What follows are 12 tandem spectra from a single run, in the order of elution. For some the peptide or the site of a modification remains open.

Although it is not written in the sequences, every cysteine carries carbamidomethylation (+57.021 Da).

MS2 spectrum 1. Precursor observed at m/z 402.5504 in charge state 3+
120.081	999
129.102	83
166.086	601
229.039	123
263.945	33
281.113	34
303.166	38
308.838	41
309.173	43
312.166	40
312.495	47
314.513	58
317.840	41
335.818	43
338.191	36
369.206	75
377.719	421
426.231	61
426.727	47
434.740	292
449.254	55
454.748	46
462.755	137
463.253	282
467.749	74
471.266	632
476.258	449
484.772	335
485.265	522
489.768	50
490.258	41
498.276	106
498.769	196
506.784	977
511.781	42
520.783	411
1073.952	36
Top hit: KTRRPDNTAF
Match probability: 0.90
Runners-up: none
Formula: C51H84N18O16; Precursor error: -1.6 ppm; Matched intensity: 51%; Bond coverage: 4 of 9; Protein: Cell cycle control protein 50A (TMEM30A, Q9NV96)
Assigned peaks:
120.081	999	immonium F
129.102	83	unassigned
166.086	601	y1
229.039	123	unassigned
263.945	33	unassigned
281.113	34	unassigned
303.166	38	unassigned
308.838	41	unassigned
309.173	43	unassigned
312.166	40	unassigned
312.495	47	unassigned
314.513	58	unassigned
317.840	41	unassigned
335.818	43	unassigned
338.191	36	unassigned
369.206	75	b6-NH3++
377.719	421	b6++
426.231	61	b7-NH3++
426.727	47	unassigned
434.740	292	b7++
449.254	55	unassigned
454.748	46	unassigned
462.755	137	unassigned
463.253	282	unassigned
467.749	74	unassigned
471.266	632	unassigned
476.258	449	b8-H2O++
484.772	335	unassigned
485.265	522	b8++
489.768	50	unassigned
490.258	41	unassigned
498.276	106	unassigned
498.769	196	unassigned
506.784	977	unassigned
511.781	42	b9-H2O++
520.783	411	b9++
1073.952	36	unassigned

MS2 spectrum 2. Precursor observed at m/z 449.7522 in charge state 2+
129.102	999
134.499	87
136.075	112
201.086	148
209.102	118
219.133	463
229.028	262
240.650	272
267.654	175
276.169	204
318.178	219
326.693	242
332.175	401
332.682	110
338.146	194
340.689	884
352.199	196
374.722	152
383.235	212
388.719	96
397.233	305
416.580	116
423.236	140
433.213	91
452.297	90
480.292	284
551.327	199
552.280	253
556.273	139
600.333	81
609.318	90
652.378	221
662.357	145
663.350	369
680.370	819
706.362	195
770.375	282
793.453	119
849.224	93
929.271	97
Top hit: KTIHAELS
Match probability: 0.85
Runners-up: none
Formula: C39H67N11O13; Precursor error: -2.4 ppm; Matched intensity: 62%; Bond coverage: 5 of 7; Protein: Peptidyl-prolyl cis-trans isomerase FKBP8 (FKBP8, Q14318)
Assigned peaks:
129.102	999	unassigned
134.499	87	unassigned
136.075	112	unassigned
201.086	148	int(AE)
209.102	118	int(HA)
219.133	463	y2
229.028	262	unassigned
240.650	272	b4++
267.654	175	b5-NH3++
276.169	204	b5++
318.178	219	unassigned
326.693	242	unassigned
332.175	401	b6-NH3++
332.682	110	unassigned
338.146	194	int(HAE)
340.689	884	b6++
352.199	196	int(TIH)
374.722	152	unassigned
383.235	212	unassigned
388.719	96	b7-NH3++
397.233	305	b7++
416.580	116	unassigned
423.236	140	int(TIHA)
433.213	91	unassigned
452.297	90	a4
480.292	284	b4
551.327	199	b5
552.280	253	unassigned
556.273	139	y5
600.333	81	unassigned
609.318	90	unassigned
652.378	221	a6
662.357	145	b6-H2O
663.350	369	b6-NH3
680.370	819	b6
706.362	195	unassigned
770.375	282	unassigned
793.453	119	b7
849.224	93	unassigned
929.271	97	unassigned

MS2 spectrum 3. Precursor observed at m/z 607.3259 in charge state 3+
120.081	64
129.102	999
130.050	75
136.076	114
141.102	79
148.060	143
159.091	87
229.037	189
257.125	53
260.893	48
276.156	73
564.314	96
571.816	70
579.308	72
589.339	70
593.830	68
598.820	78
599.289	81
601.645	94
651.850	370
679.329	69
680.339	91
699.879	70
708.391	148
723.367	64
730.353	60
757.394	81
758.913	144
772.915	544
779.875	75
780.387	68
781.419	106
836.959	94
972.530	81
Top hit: KRQLQERFTDLEKE
Match probability: 0.90
Runners-up: none
Formula: C78H130N24O26; Precursor error: -1.6 ppm; Matched intensity: 36%; Bond coverage: 4 of 13; Protein: Rho-associated protein kinase 2 (ROCK2, O75116)
Assigned peaks:
120.081	64	immonium F
129.102	999	unassigned
130.050	75	y1-H2O
136.076	114	unassigned
141.102	79	unassigned
148.060	143	y1
159.091	87	unassigned
229.037	189	unassigned
257.125	53	unassigned
260.893	48	unassigned
276.156	73	y2
564.314	96	unassigned
571.816	70	unassigned
579.308	72	unassigned
589.339	70	unassigned
593.830	68	unassigned
598.820	78	unassigned
599.289	81	unassigned
601.645	94	precursor-NH3+++
651.850	370	b10++
679.329	69	unassigned
680.339	91	unassigned
699.879	70	b11-NH3++
708.391	148	b11++
723.367	64	unassigned
730.353	60	unassigned
757.394	81	unassigned
758.913	144	unassigned
772.915	544	b12++
779.875	75	unassigned
780.387	68	unassigned
781.419	106	unassigned
836.959	94	b13++
972.530	81	unassigned

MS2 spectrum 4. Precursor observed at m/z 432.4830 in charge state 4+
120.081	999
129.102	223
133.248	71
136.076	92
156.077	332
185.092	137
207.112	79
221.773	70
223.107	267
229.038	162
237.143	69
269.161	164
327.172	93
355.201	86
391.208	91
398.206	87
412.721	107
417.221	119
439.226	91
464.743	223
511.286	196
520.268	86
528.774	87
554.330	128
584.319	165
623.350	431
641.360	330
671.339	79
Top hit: unassigned

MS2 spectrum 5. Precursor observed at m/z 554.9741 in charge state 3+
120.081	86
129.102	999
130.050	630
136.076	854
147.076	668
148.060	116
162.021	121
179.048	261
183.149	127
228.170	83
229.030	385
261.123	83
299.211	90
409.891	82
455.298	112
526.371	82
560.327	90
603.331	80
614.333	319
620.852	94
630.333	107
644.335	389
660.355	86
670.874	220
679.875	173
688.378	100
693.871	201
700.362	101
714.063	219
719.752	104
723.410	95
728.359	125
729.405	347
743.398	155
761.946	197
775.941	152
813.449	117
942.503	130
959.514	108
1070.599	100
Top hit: KVVGAVGSDEKVAYLQ
Match probability: 0.90
Runners-up: none
Formula: C74H123N19O24; Precursor error: +1.0 ppm; Matched intensity: 36%; Bond coverage: 7 of 15; Protein: Prostaglandin reductase 1 (PTGR1, Q14914)
Assigned peaks:
120.081	86	unassigned
129.102	999	unassigned
130.050	630	y1-NH3
136.076	854	immonium Y
147.076	668	y1
148.060	116	unassigned
162.021	121	unassigned
179.048	261	unassigned
183.149	127	unassigned
228.170	83	b2
229.030	385	unassigned
261.123	83	unassigned
299.211	90	int(KVA)
409.891	82	unassigned
455.298	112	b5
526.371	82	unassigned
560.327	90	unassigned
603.331	80	unassigned
614.333	319	unassigned
620.852	94	b13++
630.333	107	unassigned
644.335	389	unassigned
660.355	86	unassigned
670.874	220	unassigned
679.875	173	unassigned
688.378	100	unassigned
693.871	201	b14-NH3++
700.362	101	unassigned
714.063	219	unassigned
719.752	104	unassigned
723.410	95	unassigned
728.359	125	unassigned
729.405	347	unassigned
743.398	155	unassigned
761.946	197	unassigned
775.941	152	unassigned
813.449	117	b9
942.503	130	b10
959.514	108	unassigned
1070.599	100	b11

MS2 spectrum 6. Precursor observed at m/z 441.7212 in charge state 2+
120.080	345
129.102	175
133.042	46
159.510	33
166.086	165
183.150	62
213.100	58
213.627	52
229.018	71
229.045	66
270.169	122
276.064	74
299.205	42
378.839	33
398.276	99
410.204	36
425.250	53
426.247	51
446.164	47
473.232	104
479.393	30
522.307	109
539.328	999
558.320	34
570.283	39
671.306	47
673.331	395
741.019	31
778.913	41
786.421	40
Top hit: not identified

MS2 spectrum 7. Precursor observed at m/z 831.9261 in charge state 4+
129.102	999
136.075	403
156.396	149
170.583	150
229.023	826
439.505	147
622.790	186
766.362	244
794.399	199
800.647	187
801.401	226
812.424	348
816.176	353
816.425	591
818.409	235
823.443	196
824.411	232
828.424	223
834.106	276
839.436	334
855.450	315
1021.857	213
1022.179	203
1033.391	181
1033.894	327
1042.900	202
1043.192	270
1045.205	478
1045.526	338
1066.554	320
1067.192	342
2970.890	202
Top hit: unassigned

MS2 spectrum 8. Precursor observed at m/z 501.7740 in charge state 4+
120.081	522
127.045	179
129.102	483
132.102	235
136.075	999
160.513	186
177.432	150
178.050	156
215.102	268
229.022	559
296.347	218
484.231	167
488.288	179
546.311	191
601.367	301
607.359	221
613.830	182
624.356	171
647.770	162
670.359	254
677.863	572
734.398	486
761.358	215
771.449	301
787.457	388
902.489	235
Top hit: KRLEQKGAEADQIIEYL
Match probability: 0.90
Runners-up: none
Formula: C88H146N24O29; Precursor error: -0.9 ppm; Matched intensity: 31%; Bond coverage: 4 of 16; Protein: Aminoacyl tRNA synthase complex-interacting multifunctional protein 1 (AIMP1, Q12904)
Assigned peaks:
120.081	522	unassigned
127.045	179	unassigned
129.102	483	unassigned
132.102	235	y1
136.075	999	immonium Y
160.513	186	unassigned
177.432	150	unassigned
178.050	156	unassigned
215.102	268	unassigned
229.022	559	unassigned
296.347	218	unassigned
484.231	167	unassigned
488.288	179	unassigned
546.311	191	unassigned
601.367	301	unassigned
607.359	221	unassigned
613.830	182	b11++
624.356	171	unassigned
647.770	162	unassigned
670.359	254	unassigned
677.863	572	b12++
734.398	486	b13++
761.358	215	unassigned
771.449	301	unassigned
787.457	388	unassigned
902.489	235	unassigned

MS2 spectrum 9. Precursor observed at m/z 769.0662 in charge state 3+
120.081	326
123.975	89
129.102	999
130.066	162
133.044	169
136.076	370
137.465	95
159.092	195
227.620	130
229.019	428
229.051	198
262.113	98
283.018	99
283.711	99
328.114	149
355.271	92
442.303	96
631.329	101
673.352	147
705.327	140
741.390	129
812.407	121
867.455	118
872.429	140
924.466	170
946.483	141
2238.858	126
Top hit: none found

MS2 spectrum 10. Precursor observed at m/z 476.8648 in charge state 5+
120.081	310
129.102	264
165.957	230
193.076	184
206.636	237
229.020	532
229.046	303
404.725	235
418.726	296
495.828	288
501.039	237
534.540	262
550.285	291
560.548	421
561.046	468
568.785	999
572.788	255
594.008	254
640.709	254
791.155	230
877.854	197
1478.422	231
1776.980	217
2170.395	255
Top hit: unknown

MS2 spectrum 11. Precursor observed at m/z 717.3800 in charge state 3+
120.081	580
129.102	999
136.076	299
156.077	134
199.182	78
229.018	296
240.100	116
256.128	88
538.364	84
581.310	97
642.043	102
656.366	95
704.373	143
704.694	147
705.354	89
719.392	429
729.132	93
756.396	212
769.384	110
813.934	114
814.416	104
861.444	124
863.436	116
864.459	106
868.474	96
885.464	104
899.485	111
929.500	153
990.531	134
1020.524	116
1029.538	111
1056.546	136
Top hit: no peptide assigned

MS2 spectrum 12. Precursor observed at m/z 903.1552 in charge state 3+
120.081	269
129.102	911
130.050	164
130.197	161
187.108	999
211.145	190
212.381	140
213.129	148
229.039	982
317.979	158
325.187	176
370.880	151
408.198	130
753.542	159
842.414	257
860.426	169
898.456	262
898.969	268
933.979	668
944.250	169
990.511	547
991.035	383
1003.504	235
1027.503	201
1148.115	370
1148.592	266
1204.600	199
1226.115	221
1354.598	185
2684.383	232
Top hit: KEQALSTLQLEHTSTQALVSELLPA
Match probability: 0.60
Runners-up: none
Assigned peaks:
120.081	269	unassigned
129.102	911	unassigned
130.050	164	unassigned
130.197	161	unassigned
187.108	999	y2
211.145	190	unassigned
212.381	140	unassigned
213.129	148	unassigned
229.039	982	unassigned
317.979	158	unassigned
325.187	176	unassigned
370.880	151	unassigned
408.198	130	unassigned
753.542	159	unassigned
842.414	257	unassigned
860.426	169	unassigned
898.456	262	b16++
898.969	268	unassigned
933.979	668	b17++
944.250	169	unassigned
990.511	547	b18++
991.035	383	unassigned
1003.504	235	unassigned
1027.503	201	unassigned
1148.115	370	b21++
1148.592	266	unassigned
1204.600	199	unassigned
1226.115	221	unassigned
1354.598	185	unassigned
2684.383	232	unassigned

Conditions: The origin of the sample is Homo sapiens. Experimental condition: material: frontal cortex; clinical group: Alzheimer's disease. Digestion protease: Lys-N. Fragmentation was carried out by HCD, with Orbitrap Eclipse as the instrument.